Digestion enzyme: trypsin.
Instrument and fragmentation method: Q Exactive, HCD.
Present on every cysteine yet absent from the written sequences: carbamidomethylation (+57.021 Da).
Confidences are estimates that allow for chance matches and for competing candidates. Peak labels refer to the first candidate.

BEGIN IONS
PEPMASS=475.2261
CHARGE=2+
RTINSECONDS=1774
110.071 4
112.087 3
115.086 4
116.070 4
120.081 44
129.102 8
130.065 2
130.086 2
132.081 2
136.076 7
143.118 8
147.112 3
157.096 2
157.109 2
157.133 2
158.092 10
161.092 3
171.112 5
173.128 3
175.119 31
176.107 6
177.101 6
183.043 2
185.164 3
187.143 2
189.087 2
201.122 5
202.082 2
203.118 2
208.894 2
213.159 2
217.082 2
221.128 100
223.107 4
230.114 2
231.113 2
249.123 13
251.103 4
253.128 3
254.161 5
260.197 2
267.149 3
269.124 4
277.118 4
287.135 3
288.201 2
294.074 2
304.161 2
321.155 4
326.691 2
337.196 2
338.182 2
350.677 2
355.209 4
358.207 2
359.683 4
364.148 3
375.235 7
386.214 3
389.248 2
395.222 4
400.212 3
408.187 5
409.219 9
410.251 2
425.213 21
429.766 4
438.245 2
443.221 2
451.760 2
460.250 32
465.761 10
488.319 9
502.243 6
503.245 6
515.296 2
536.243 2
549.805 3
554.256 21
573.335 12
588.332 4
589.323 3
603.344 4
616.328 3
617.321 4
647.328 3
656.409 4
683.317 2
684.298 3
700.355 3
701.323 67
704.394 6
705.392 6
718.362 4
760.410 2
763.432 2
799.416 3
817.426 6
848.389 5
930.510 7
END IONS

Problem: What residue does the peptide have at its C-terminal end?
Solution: Arginine, R.

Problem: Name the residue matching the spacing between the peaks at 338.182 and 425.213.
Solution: A difference of 87.031 is observed; it matches serine (S), residue mass 87.032.

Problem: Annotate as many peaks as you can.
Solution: y1 +R at 175.119; y2 +Y at 338.182; y3 +S at 425.213; y4 +E at 554.256; y5 +F at 701.323; y6 +F at 848.389; b2 +TF at 249.123; y1-H2O at 157.109; y1-NH3 at 158.092; y2-NH3 at 321.155; y3-NH3 at 408.187; y4-H2O at 536.243; y5-H2O at 683.317; y5-NH3 at 684.298; b2-H2O at 231.113; a2 at 221.128; int ES-CO at 189.087; int ES at 217.082; int SY-CO at 223.107; int SY at 251.103; int FE at 277.118; int FES at 364.148; Imm-R-NH3 at 112.087; Imm-F at 120.081; Imm-Y at 136.076

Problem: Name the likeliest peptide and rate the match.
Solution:
  TFFESYR, 0.99